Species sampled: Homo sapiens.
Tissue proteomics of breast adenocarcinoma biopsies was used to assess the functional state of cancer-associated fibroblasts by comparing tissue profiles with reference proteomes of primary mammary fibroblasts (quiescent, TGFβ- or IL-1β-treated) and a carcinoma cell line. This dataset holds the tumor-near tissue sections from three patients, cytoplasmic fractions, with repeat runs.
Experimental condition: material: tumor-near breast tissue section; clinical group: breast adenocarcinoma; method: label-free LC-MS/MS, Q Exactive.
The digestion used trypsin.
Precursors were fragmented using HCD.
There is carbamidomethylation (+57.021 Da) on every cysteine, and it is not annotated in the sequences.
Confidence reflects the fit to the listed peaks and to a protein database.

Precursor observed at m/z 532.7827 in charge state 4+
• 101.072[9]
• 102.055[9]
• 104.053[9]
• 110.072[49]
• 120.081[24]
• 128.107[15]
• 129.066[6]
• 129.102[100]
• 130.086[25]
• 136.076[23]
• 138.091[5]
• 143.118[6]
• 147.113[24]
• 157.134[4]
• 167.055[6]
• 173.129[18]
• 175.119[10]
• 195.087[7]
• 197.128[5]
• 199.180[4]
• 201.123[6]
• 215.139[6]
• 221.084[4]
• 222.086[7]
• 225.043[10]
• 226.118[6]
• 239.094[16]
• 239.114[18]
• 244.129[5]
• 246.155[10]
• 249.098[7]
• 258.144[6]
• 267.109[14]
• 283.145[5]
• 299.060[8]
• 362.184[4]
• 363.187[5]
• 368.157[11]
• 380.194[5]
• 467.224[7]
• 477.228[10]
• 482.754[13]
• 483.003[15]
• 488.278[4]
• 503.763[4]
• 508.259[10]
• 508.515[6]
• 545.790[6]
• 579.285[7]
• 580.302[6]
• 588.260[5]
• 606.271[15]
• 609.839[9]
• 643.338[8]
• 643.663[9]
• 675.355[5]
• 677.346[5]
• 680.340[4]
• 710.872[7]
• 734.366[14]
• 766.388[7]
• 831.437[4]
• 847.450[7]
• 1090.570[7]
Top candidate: VTHELQAMKDKIKENSEK
Confidence: 0.99
Close rivals: -
Mods: none
Elemental formula: C90H154N26O31S
Precursor error: +1.1 ppm
Cleavages seen: 14 of 17
Taxon: Homo sapiens
Stretches of unproven order: V1-T2, H3-E4, S16-E17
Assigned peaks: 101.072 -> imm Q; 102.055 -> imm E; 104.053 -> imm M; 110.072 -> imm H; 129.102 -> y1-H2O; 130.086 -> y1-NH3; 147.113 -> y1; 173.129 -> a2; 201.123 -> b2; 239.114 -> y4++; 258.144 -> y2-H2O; 362.184 -> HEL-H2O internal; 363.187 -> y3; 368.157 -> THE internal; 380.194 -> HEL internal; 467.224 -> b4; 477.228 -> y4; 482.754 -> y16++++; 483.003 -> y16++++ iso1; 488.278 -> y8++; 545.790 -> y9++; 580.302 -> b5; 588.260 -> y5-H2O; 606.271 -> y5; 609.839 -> y10++; 643.338 -> y16+++; 675.355 -> y11++; 710.872 -> y12++; 734.366 -> y6; 766.388 -> y13-NH3++; 831.437 -> y14++; 847.450 -> y7; 1090.570 -> y9